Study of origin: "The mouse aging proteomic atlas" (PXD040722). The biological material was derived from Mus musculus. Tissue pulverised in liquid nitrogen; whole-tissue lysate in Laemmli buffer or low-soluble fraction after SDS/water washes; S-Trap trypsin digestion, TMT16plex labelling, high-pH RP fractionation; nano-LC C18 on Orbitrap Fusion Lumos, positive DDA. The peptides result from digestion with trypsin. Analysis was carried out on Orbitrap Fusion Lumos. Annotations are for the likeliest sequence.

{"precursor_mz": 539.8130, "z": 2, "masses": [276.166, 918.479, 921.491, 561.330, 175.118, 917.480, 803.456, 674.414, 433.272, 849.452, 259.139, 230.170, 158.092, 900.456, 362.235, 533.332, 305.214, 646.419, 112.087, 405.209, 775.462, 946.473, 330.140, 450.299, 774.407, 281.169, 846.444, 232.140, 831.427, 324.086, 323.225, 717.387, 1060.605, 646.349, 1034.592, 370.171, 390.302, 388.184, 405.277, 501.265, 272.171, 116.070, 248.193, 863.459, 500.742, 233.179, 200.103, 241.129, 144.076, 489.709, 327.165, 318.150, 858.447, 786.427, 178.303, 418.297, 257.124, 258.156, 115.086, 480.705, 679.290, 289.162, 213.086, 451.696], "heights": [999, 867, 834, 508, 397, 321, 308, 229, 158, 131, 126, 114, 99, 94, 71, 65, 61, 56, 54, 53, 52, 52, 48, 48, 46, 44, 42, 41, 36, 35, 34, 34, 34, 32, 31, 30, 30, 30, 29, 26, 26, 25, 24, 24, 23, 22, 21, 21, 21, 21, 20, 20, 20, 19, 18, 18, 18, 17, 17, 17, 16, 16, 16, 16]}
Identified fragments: 175.118 [y1 +R], 276.166 [y2 +T], 405.209 [y3 +E], 646.349 [y5 +QI], 717.387 [y6 +A], 362.235 [b1 +[TMTpro]-G], 433.272 [b2 +A], 561.330 [b3 +Q], 674.414 [b4 +I], 803.456 [b5 +E], 158.092 [y1-17], 258.156 [y2-18], 259.139 [y2-17], 388.184 [y3-17], 501.265 [y4-17], 786.427 [b5-17], 405.277 [a2], 533.332 [a3], 646.419 [a4], 775.462 [a5], 200.103 [internal AQ], 112.087 [R-17 immonium], 305.214 [cleaved tag]
Putative IDs:
- [TMTpro]-GAQIETR: almost certain, 99%
PTMs: a TMTpro tag on the N-terminus; Chemical formula: C39[13C]7H80N12[15N]2O15; Backbone bonds with an ion: 6 of 6; Protein's organism: Mus musculus; Neutral mass: 1077.611 Da